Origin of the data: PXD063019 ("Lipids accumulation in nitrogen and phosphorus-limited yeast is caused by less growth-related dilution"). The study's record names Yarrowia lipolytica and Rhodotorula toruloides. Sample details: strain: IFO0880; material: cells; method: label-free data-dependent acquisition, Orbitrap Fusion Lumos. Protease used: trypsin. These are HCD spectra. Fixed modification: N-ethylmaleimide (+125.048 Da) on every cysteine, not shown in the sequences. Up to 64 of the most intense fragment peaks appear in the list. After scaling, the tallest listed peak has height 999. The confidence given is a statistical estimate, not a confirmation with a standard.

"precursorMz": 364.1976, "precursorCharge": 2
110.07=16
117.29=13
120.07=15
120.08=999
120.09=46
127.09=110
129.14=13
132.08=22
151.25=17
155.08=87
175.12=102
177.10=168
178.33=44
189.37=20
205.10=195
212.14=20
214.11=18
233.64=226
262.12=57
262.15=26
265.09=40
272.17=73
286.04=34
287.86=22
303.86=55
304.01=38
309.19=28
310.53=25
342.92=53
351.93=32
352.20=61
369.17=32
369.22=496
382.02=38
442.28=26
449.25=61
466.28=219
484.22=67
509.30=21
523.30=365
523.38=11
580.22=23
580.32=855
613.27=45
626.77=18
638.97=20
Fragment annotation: 175.12 is y1 +R | 272.17 is y2 +P | 369.22 is y3 +P | 466.28 is y4 +P | 233.64 is y4++ | 523.30 is y5 +G | 262.15 is y5++ | 580.32 is y6 +G | 205.10 is b2 +FG | 262.12 is b3 +G | 352.20 is y3-NH3 | 449.25 is y4-NH3 | 177.10 is a2 | 127.09 is internal-GP-CO | 155.08 is internal-GP | 120.08 is immonium F
Rank 1: FGGPPPR (99%)
Modifications: none
Precursor error: -0.9 ppm
Intensity explained: 82%
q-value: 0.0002
Neutral mass: 726.381 Da
Order not shown by the fragments: none